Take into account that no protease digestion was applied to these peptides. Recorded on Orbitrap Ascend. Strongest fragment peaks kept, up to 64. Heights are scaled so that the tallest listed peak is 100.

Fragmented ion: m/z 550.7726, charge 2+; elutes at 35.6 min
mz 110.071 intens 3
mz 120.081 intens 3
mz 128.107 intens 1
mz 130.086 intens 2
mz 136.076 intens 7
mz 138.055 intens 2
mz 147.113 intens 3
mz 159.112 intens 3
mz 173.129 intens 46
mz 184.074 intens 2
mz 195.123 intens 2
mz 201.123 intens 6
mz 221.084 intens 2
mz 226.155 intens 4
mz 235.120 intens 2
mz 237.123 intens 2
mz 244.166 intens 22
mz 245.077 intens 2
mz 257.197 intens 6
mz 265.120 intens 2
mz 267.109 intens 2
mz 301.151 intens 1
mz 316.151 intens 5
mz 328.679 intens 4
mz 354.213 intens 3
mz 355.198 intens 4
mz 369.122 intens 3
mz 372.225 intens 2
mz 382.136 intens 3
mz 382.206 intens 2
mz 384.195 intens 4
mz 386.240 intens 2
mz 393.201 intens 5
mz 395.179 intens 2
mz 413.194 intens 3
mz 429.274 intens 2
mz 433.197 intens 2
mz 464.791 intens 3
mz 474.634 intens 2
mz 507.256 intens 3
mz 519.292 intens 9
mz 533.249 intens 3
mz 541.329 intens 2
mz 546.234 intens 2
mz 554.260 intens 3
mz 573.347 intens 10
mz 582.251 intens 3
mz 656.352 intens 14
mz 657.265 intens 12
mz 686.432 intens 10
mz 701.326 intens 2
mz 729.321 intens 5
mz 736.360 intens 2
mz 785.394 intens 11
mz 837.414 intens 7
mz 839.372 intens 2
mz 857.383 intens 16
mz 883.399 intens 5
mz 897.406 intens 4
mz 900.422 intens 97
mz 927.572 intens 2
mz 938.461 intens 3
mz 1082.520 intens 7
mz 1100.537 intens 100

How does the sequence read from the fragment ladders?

Precursor at m/z 550.7726 and 2+, hence neutral mass 1099.531 Da.

y series, C-terminal end first, starting from the mass of water plus a proton (19.018):
y1 147.113: +128.095 = K
y2 244.166: +97.053 = P
y3 372.225: +128.059 = Q
y4 519.292: +147.067 = F
y5 656.352: +137.060 = H
y6 785.394: +129.042 = E
y7 900.422: +115.028 = D
Spacing between the final y ion and MH+: 200.12 = a mass that would fit L/I + S, or T + V

b ladder from the N-terminus, baseline proton = 1.007:
b2 201.123: +200.116 = a mass that would fit L/I + S, or T + V
b3 316.151: +115.028 = D
b5 582.251: +266.100 = a mass that would fit E + H
b6 729.321: +147.070 = F
b7 857.383: +128.062 = Q
MH+ - H2O - last b ion: 225.14 = a mass that would fit K + P

From these steps alone: [200.116 Da]DEHFQPK.

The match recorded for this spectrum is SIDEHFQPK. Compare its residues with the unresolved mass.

- SI: calculated 200.116, observed 200.116
Calculated mass 1099.530 Da; observed 1099.531 Da.

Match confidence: very high, 99%
What each peak is: y1 at 147.11; y2 at 244.17; y3 at 372.23; y4 at 519.29; y5 at 656.35; y5(2+) at 328.68; y6 at 785.39; y6(2+) at 393.20; y7 at 900.42; y8(2+) at 507.26; b2 at 201.12; b3 at 316.15; b5 at 582.25; b6 at 729.32; b7 at 857.38; y1-NH3 at 130.09; y2-H2O at 226.16; y3-H2O at 354.21; y3-NH3 at 355.20; y6-H2O(2+) at 384.20; y7-NH3 at 883.40; b7-H2O at 839.37; a2 at 173.13; a5 at 554.26; a6 at 701.33; precursor at 1100.54; internal DE at 245.08; internal EH at 267.11; internal DEH at 382.14; internal HFQ at 413.19; imm(H) at 110.07; imm(F) at 120.08
Further peaks fit a co-eluting peptide: ATAGIIGVNRK [z=2] - b4 at 301.15; y5 at 573.35; y6 at 686.43; y9 at 927.57